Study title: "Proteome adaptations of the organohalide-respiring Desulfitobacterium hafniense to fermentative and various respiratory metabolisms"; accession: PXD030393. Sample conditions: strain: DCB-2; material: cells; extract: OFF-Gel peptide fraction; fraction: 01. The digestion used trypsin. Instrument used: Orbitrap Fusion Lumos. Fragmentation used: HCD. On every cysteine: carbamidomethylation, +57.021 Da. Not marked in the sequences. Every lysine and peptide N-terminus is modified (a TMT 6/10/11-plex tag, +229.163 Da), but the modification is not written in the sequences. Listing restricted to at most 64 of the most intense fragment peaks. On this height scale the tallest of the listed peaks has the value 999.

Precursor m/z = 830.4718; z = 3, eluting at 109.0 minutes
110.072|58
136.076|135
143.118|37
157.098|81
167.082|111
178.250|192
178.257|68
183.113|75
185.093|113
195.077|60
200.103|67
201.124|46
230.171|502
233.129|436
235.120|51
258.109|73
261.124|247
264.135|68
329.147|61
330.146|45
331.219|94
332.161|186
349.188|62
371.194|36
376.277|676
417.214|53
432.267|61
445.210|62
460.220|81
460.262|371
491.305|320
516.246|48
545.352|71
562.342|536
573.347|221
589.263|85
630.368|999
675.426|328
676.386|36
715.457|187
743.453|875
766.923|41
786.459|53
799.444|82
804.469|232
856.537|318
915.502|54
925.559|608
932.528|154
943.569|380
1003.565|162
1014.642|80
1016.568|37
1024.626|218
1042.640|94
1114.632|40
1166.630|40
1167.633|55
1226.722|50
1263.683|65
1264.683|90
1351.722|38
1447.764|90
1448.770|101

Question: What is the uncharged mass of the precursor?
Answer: The expression (m/z − 1.00728) × 3 evaluates to 2488.394 Da.

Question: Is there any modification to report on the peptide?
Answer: Yes, it carries deamidation on Q2.

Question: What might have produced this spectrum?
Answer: TQ(+0.98)IGIISVPSPYAQEIADK [0.99]

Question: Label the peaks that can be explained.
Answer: imm. Y at 136.08, internal PS-CO at 157.10, internal PS-H2O at 167.08, internal IS-H2O at 183.11, internal PS at 185.09, internal AQ at 200.10, internal IS at 201.12, whole tag at 230.17, internal PY-CO at 233.13, internal QE at 258.11, internal PY at 261.12, internal AQE at 329.15, b1 at 331.22, internal PYA at 332.16, internal QEI at 371.19, y1 at 376.28, a2 at 432.27, internal PSPY at 445.21, internal PYAQ at 460.22, b2 at 460.26, y2 at 491.31, internal PSPYA at 516.25, a3 at 545.35, y3 at 562.34, b3 at 573.35, internal PYAQE at 589.26, b4 at 630.37, y4 at 675.43, a5 at 715.46, b5 at 743.45, y5-H2O at 786.46, y5 at 804.47, b6 at 856.54, y6-NH3 at 915.50, b7-H2O at 925.56, y6 at 932.53, b7 at 943.57, y7 at 1003.57, a8 at 1014.64, b8-H2O at 1024.63, b8 at 1042.64, y8 at 1166.63, y8 M+1 at 1167.63, b10 at 1226.72, y9 at 1263.68, y9 M+1 at 1264.68, y11 at 1447.76, y11 M+1 at 1448.77

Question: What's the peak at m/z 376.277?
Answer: The peak at m/z 376.277 belongs to y1, i.e. the last residue (K), charge 1+.

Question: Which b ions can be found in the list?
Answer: b1, b2, b3, b4, b5, b6, b7, b8 and b10.

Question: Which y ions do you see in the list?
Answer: y1, y2, y3, y4, y5, y6, y7, y8, y9 and y11.